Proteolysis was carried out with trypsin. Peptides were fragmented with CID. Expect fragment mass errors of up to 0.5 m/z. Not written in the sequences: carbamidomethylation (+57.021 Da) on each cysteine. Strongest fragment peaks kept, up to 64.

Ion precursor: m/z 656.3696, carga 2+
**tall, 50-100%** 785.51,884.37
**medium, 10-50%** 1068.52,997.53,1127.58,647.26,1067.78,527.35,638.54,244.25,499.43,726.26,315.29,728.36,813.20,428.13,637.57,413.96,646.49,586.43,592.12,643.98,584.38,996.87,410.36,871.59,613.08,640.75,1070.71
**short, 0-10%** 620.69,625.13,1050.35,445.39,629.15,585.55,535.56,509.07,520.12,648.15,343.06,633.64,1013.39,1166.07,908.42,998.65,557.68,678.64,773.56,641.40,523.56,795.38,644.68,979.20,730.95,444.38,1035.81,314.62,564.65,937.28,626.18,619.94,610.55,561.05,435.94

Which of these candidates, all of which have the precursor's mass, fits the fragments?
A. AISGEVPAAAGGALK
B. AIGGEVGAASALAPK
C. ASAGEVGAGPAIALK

B (AIGGEVGAASALAPK). Matches among the b and y ions: 7 for A, 21 for B and 3 for C.

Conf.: 0.99
Annotated peaks: 244.25 y2 | 315.29 y3 | 499.43 y5 | 586.43 y6 | 728.36 y8 | 785.51 y9 | 1013.39 y11 | 1070.71 y12 | 1127.58 y13 | 527.35 b6 | 584.38 b7 | 726.26 b9 | 813.20 b10 | 997.53 b12 | 1068.52 b13 | 795.38 b10-H2O | 410.36 y4-H2O or b5-H2O | 428.13 b5 or y4 | 884.37 y10 or b11 | 647.26 p-H2O²⁺ | 998.65 b12 isotope